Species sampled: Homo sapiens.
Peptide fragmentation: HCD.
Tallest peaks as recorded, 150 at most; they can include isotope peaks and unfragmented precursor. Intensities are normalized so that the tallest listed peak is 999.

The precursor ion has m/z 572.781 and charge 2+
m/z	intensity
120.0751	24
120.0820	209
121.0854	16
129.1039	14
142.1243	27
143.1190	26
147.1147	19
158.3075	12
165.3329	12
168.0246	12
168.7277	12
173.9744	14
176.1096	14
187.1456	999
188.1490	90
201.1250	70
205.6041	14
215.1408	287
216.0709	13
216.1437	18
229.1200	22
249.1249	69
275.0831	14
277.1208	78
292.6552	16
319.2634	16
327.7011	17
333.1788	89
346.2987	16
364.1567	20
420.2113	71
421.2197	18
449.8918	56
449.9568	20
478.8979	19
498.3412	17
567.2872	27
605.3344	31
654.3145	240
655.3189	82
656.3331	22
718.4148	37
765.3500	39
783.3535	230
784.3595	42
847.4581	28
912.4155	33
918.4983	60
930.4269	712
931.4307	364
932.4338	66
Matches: {"TLFESFSGEK": 0.99}
Elemental formula: C52H77N11O18; Intensity explained: 85%; Cleavages seen: 7 of 9; Source protein: Oncostatin-M-specific receptor subunit beta (OSMR, Q99650); Order not fixed by the main ion series: T1-L2, G8-E9
Annotation:
120.0820	imm. F
121.0854	imm. F isotope
129.1039	y1-H2O
147.1147	y1
187.1456	a2
188.1490	a2 isotope
215.1408	b2
216.1437	b2 isotope
249.1249	FE-CO internal
277.1208	FE internal
333.1788	y3
420.2113	y4
567.2872	y5
654.3145	y6
655.3189	y6 isotope
765.3500	y7-H2O
783.3535	y7
784.3595	y7 isotope
912.4155	y8-H2O
930.4269	y8
931.4307	y8 isotope
932.4338	y8 2nd isotope